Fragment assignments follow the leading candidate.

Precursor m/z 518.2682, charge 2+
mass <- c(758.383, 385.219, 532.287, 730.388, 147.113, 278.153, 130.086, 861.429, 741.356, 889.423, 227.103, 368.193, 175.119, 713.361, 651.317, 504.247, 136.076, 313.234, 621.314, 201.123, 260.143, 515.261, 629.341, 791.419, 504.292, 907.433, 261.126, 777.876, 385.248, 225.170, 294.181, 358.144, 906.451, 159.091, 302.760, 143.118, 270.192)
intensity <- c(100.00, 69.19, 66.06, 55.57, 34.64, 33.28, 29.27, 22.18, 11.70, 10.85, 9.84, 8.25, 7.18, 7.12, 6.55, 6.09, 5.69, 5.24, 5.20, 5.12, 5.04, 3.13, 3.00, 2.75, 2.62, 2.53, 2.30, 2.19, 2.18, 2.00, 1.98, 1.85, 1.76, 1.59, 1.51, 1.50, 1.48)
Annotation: y_1 (147.11), y_2 (278.15), y_4 (504.25), y_5 (651.32), b_2 (270.19), b_3 (385.22), b_4 (532.29), b_5 (629.34), b_6 (758.38), b_7 (889.42), y_1-NH3 (130.09), y_2-H2O (260.14), y_2-NH3 (261.13), b_3-NH3 (368.19), b_4-NH3 (515.26), b_6-NH3 (741.36), a_4 (504.29), a_6 (730.39), a_7 (861.43), int(PE) (227.10), int(PEM) (358.14)
Top candidate: RLDFPEMK
ID confidence: 99%
Elemental formula: C46H74N12O13S
Theoretical neutral mass: 1034.5219 Da
Cleavages seen: 6 of 7
Protein match: Lactoylglutathione lyase (KK1_022209, A0A151TNH1)
Protein positions: 107-114
Protein's organism: Cajanus cajan
Observed mass: 1034.522 Da
Residues the ladder does not order: R1-L2

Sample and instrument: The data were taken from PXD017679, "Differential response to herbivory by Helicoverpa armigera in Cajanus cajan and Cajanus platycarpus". Biological source: Cajanus cajan. Experimental condition: material: leaf. The digesting enzyme was trypsin. The instrument in this experiment was Q Exactive HF.